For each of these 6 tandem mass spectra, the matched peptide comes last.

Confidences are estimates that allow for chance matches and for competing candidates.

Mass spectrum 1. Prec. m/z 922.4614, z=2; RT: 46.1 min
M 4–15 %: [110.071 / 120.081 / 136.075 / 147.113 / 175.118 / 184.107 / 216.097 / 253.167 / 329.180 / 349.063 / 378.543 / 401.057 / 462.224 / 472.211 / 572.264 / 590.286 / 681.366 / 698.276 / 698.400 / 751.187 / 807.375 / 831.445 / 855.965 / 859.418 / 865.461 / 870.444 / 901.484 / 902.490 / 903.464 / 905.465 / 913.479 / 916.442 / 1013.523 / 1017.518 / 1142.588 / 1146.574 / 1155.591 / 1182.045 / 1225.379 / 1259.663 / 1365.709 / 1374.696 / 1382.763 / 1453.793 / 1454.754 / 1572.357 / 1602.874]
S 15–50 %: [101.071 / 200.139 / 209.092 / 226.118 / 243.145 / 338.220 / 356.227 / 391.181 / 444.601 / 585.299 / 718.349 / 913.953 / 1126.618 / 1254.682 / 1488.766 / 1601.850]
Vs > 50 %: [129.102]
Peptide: NKLNDLEDALQQAKED
How sure: 0.90
From protein: Keratin, type II cytoskeletal 1 (KRT1, P04264)
Neutral mass: 1842.908 Da
Order not fixed by the main ion series: N1-K2, N4-D5, L6-L10, K14-D16
Assigned peaks: 101.071 imm(Q), 226.118 b2-NH3, 243.145 b2, 329.180 int AKE, 338.220 b3-H2O, 356.227 b3, 391.181 y3, 462.224 y4, 572.264 y5-H2O, 585.299 b5, 590.286 y5, 681.366 b6-NH3, 718.349 y6, 913.953 precursor-NH3^2

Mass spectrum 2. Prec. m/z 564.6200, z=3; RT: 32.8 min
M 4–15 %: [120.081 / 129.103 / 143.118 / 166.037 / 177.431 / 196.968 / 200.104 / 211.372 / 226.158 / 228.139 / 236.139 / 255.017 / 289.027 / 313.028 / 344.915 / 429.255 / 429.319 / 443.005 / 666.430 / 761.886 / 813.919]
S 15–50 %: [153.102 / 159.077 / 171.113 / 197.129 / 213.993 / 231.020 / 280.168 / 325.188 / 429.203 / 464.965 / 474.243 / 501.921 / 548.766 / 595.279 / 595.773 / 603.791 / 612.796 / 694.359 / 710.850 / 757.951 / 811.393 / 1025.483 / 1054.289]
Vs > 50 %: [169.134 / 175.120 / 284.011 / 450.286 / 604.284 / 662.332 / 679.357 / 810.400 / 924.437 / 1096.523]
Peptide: IGTPVQATNMNDFKR
How sure: 0.90
From protein: Thioredoxin-like protein 1 (TXNL1, O43396)
Neutral mass: 1690.838 Da
Order not fixed by the main ion series: I1-G2, N11-D12, F13-K14
Assigned peaks: 120.081 imm(F), 143.118 a2, 153.102 b2-H2O, 159.077 int GT, 169.134 int PV-CO, 171.113 b2, 175.120 y1, 197.129 int PV, 200.104 int QA, 325.188 int PVQ, 450.286 y3, 474.243 y12^3, 548.766 y9^2, 603.791 y10-H2O^2, 604.284 y10-NH3^2, 612.796 y10^2, 662.332 y11^2, 679.357 y5, 710.850 y12^2, 810.400 y6, 924.437 y7, 1025.483 y8, 1096.523 y9

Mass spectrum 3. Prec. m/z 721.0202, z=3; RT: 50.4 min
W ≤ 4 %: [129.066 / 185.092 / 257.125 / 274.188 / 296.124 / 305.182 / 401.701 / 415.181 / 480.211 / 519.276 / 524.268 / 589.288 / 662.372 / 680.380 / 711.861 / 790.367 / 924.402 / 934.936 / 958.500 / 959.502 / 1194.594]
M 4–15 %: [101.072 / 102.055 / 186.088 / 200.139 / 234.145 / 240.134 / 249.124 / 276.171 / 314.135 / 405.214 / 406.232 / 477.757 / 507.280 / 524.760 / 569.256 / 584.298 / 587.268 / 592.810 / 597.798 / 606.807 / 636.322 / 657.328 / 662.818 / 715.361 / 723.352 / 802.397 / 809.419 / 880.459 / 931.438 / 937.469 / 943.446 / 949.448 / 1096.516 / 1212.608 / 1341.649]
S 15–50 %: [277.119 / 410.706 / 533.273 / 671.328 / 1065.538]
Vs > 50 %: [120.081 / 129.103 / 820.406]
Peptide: FKEKFEAGQFEPSETTAKS
How sure: 0.99
From protein: Cytochrome c oxidase assembly factor 6 homolog (COA6, Q5JTJ3)
Neutral mass: 2160.039 Da
Order not fixed by the main ion series: F1-K2, K4-F5, G8-Q9, K18-S19
Assigned peaks: 101.072 imm(Q), 102.055 imm(E), 120.081 imm(F), 129.066 int AG, 185.092 int PS, 186.088 int GQ, 200.139 int AK, 234.145 y2, 249.124 int FE-CO, 257.125 int AGQ, 276.171 b2, 277.119 int FE, 296.124 int EPS-H2O, 305.182 y3, 314.135 int EPS, 401.701 y8-H2O^2, 405.214 b3, 406.232 y4, 410.706 y8^2, 415.181 int PSET, 507.280 y5, 524.268 b9-H2O^2, 524.760 b9-NH3^2, 533.273 b9^2, 587.268 int PSETTA, 597.798 b10-H2O^2, 606.807 b10^2, 636.322 y6, 662.372 b5-H2O, 662.818 b11-NH3^2, 671.328 b11^2, 680.380 b5, 723.352 y7, 802.397 y8-H2O, 809.419 b6, 820.406 y8, 880.459 b7, 931.438 y9-H2O, 934.936 y17-NH3^2, 943.446 y17^2, 949.448 y9, 1065.538 b9, 1096.516 y10, 1194.594 b10-H2O, 1212.608 b10, 1341.649 b11

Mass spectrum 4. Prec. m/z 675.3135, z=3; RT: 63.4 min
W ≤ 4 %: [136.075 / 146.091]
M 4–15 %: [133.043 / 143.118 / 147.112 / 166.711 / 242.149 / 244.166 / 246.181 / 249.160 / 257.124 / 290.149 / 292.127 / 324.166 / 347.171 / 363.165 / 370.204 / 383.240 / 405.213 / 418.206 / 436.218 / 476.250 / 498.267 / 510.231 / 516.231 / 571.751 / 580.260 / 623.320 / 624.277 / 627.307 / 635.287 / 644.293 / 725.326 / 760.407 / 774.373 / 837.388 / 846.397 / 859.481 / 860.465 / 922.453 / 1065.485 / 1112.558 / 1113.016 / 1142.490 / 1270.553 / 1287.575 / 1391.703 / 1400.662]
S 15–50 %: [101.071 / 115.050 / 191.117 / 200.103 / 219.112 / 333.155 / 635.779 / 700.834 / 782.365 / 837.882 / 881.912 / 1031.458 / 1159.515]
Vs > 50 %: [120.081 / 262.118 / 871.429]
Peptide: (carb)-AFAQYLQQC(cam)PFEDHVK
How sure: 0.99
From protein: Albumin (ALB, P02768)
Neutral mass: 2022.919 Da
Order not fixed by the main ion series: none
Assigned peaks: 101.071 imm(Q), 115.050 b1, 120.081 imm(F), 133.043 imm(C(cam)), 136.075 imm(Y), 147.112 y1, 191.117 int FA-CO, 200.103 int AQ, 219.112 int FA, 242.149 int LQ, 246.181 y2, 257.124 int QQ, 262.118 b2, 292.127 int QY, 333.155 b3, 347.171 int FAQ, 363.165 int AQY, 383.240 y3, 405.213 int QYL, 436.218 y7^2, 476.250 int AQYL, 498.267 y4, 510.231 int FAQY, 516.231 y8^2, 571.751 y9-NH3^2, 580.260 y9^2, 624.277 b5, 627.307 y5, 635.287 y10-H2O^2, 635.779 y10-NH3^2, 644.293 y10^2, 700.834 y11^2, 725.326 int PFEDHV, 774.373 y6, 782.365 y12^2, 837.388 y13-H2O^2, 837.882 y13-NH3^2, 846.397 y13^2, 871.429 y7, 881.912 y14^2, 1031.458 y8, 1142.490 y9-NH3, 1159.515 y9, 1270.553 y10-NH3, 1287.575 y10, 1400.662 y11

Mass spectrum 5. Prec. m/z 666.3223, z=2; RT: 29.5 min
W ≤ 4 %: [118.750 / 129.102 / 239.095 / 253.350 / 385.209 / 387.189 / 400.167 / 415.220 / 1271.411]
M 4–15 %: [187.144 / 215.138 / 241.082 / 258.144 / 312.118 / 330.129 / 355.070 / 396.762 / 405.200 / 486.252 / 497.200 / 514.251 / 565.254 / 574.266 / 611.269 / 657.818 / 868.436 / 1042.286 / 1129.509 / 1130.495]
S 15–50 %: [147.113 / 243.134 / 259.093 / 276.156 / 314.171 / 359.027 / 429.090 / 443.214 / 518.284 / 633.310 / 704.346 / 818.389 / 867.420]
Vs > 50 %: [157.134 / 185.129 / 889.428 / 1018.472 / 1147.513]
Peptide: ALEEANADLEQ(deam)K
How sure: 0.99
Neutral mass: 1330.630 Da
Order not fixed by the main ion series: A1-L2
Assigned peaks: 129.102 y1-H2O, 147.113 y1, 157.134 a2, 185.129 b2, 215.138 int LE-CO, 241.082 int EE-H2O, 243.134 int LE, 258.144 y2-H2O, 259.093 int EE, 276.156 y2, 312.118 int EEA-H2O, 314.171 b3, 330.129 int EEA, 387.189 y3-H2O, 405.200 y3, 415.220 a4, 443.214 b4, 514.251 b5, 518.284 y4, 565.254 y10-H2O^2, 574.266 y10^2, 611.269 b6-NH3, 633.310 y5, 704.346 y6, 818.389 y7, 889.428 y8, 1018.472 y9, 1129.509 y10-H2O, 1130.495 y10-NH3, 1147.513 y10

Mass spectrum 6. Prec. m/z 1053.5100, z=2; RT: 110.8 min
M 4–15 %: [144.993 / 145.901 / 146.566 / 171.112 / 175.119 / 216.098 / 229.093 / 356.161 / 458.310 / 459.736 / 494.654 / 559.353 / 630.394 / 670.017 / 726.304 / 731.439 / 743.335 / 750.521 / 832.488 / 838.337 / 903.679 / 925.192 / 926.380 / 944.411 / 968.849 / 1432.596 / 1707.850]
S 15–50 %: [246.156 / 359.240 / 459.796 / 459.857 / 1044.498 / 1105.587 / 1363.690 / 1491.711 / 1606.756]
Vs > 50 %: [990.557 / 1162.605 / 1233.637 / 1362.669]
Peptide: VANNTNEEAGDGTTTATVLAR selected as M+1
How sure: 0.85
Could also be: something else (0.15)
From protein: 60 kDa heat shock protein, mitochondrial (HSPD1, P10809)
Neutral mass: 2105.005 Da (M+1 peak)
Order not fixed by the main ion series: V1-A2, N3-N6, G12-T13
Assigned peaks: 171.112 b2, 175.119 y1, 216.098 int NT, 229.093 int NN, 246.156 y2, 359.240 y3, 458.310 y4, 559.353 y5, 630.394 y6, 726.304 b7-NH3, 731.439 y7, 743.335 b7, 832.488 y8, 926.380 b9-NH3, 990.557 y10, 1044.498 precursor-NH3^2, 1105.587 y11, 1162.605 y12, 1233.637 y13, 1362.669 y14, 1491.711 y15

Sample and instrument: Organism of origin: Homo sapiens. The experiment used HCD for fragmentation.